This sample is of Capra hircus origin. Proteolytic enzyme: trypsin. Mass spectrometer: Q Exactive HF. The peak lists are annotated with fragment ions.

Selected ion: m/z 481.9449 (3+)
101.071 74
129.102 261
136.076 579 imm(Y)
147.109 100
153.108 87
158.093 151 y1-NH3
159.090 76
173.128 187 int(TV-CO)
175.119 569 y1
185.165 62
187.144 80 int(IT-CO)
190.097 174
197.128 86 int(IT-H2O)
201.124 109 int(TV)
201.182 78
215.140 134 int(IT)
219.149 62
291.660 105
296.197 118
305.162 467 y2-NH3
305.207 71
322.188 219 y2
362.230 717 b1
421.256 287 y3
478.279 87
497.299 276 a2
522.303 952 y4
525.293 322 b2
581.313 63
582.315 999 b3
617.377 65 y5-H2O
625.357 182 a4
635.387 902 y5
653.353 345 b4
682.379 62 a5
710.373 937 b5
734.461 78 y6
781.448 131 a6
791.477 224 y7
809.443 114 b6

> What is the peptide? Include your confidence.
[iTRAQ8plex]-GYGAGVITVFR [almost certain, 99%]

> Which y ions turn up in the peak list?
y1, y2, y3, y4, y5, y6 and y7.

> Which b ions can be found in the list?
b1, b2, b3, b4, b5 and b6.

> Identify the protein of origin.
ADP-ribosylhydrolase ARH3 (ADPRS, A0A452E8X2), residues 119 to 129; it is shared, with other genes numbering 1.

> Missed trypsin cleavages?
None were missed.